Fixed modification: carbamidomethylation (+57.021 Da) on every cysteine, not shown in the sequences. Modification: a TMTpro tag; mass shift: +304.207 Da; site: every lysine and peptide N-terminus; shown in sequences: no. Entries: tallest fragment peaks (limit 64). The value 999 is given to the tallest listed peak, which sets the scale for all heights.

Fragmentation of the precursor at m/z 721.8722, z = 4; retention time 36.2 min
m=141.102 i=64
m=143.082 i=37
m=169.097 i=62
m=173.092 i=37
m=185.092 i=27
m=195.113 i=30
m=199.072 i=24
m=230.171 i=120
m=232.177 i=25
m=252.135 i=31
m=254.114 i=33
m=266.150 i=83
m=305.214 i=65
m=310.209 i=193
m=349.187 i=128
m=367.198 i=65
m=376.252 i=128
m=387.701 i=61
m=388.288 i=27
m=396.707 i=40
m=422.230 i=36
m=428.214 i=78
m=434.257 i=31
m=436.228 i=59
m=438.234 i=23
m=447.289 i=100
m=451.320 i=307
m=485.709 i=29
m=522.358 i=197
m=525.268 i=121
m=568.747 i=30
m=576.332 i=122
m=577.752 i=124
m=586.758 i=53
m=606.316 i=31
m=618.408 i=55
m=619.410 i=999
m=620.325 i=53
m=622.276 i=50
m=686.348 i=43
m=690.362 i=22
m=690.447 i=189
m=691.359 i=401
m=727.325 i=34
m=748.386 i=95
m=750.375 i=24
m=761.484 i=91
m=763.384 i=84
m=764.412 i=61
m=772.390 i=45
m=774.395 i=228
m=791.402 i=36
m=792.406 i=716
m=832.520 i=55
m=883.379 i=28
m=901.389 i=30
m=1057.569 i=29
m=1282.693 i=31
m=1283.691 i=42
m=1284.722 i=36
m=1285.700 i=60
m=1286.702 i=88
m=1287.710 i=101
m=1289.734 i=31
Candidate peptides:
1) AAEDTPPATASSDSSSTTAAAAPAK [almost certain, 99%]
Modified residues: only the fixed ones | Monoisotopic mass: 2883.4595 Da | Precursor error: +0.1 ppm | Matched intensity: 70% | Cleavages seen: 11 of 24 | Observed mass: 2883.460 Da | Order taken from the database: P6-A19
Annotated peaks: 451.320 [y1+] | 522.358 [y2+] | 619.410 [y3+] | 310.209 [y3++] | 690.447 [y4+] | 761.484 [y5+] | 832.520 [y6+] | 376.252 [b1+] | 447.289 [b2+] | 576.332 [b3+] | 691.359 [b4+] | 792.406 [b5+] | 774.395 [b5-H2O+] | 764.412 [a5+] | 141.102 [int. PA-CO] | 143.082 [int. AA] | 169.097 [int. PA] | 173.092 [int. AT] | 195.113 [int. PP] | 266.150 [int. PPA] | 367.198 [int. TPPA] | 428.214 [int. PATAS] | 438.234 [int. PPATA] | 525.268 [int. PPATAS] | 305.214 [tag ion]

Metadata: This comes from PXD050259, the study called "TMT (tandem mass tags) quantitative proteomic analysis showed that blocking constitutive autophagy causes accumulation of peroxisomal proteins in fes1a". Species of origin: Arabidopsis thaliana. Conditions of this sample: material: seedlings; medium: MS solid medium. The proteins had been digested by trypsin. The mass spectrometer used was Q Exactive HF, with HCD as the fragmentation method.